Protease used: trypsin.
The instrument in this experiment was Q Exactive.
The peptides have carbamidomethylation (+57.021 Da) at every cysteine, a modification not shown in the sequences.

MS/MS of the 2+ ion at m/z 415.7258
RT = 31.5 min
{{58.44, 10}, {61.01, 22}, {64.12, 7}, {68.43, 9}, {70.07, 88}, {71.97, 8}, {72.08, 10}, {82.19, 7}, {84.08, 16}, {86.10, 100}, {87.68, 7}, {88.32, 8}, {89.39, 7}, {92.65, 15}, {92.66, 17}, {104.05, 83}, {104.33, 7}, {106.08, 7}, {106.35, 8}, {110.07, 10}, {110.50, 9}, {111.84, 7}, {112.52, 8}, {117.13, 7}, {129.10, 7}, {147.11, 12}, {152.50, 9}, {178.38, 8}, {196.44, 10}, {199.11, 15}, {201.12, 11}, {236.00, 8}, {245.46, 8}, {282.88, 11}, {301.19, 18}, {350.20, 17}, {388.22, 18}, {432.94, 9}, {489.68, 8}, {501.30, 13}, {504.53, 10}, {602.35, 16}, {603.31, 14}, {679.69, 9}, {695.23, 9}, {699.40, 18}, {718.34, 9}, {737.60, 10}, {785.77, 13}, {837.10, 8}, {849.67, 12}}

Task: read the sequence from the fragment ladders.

Charge 2+ and m/z 415.7258 put the neutral mass of the precursor at 829.437 Da.

y series read C-terminus first; origin at water plus a proton (19.018):
y1 147.11: +128.09 = K
y3 301.19: +154.08 = a gap (could be G + P, in either order)
y4 388.22: +87.03 = S
y5 501.30: +113.08 = L/I
y6 602.35: +101.05 = T
y7 699.40: +97.05 = P
From the last y ion to the intact peptide (MH+): 131.04 = M

These singly charged ions give only part of the sequence: MPTLS[gap 154.08]K. L is written for L/I.

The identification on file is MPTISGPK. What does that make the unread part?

GP weighs 154.074, for the gap of 154.08.
Calculated mass 829.437 Da; observed 829.437 Da.

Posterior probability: 0.99
Marked peaks: imm. P 70.07, imm. K-NH3 84.08, imm. L/I 86.10, imm. M 104.05, y1-H2O 129.10, y1 147.11, PT internal 199.11, IS internal 201.12, y3 301.19, y7 2+ 350.20, y4 388.22, y5 501.30, y6 602.35, y7 699.40